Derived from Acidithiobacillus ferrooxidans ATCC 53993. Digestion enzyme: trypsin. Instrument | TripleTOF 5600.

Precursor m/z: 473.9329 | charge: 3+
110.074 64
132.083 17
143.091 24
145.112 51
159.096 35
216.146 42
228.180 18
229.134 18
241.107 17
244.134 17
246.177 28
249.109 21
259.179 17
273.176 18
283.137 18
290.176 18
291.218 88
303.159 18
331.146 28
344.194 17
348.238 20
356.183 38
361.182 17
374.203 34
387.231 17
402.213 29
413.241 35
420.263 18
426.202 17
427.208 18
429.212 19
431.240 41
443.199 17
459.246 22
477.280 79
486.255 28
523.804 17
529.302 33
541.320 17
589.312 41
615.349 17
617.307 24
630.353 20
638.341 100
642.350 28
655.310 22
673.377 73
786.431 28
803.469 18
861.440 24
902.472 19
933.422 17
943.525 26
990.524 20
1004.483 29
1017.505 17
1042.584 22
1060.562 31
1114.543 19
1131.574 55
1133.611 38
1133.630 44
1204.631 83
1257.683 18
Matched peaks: b1 at 216.146, y1 at 291.218, y2 at 420.263, b4 at 431.240, y3 at 477.280, y8 2+ at 523.804, b5 at 617.307, y5-NH3 at 673.377, b8 at 943.525, y9 at 1133.611
Peptide: (itraq4)-AASGWIGRGEK(itraq4)
Probability: 99%
Calculated monoisotopic mass: 1418.7874 Da | Share of listed intensity explained: 23% | Protein match: Fructose-1,6-bisphosphatase (glpX, A0A2W1K1G0) | Protein positions: 21-31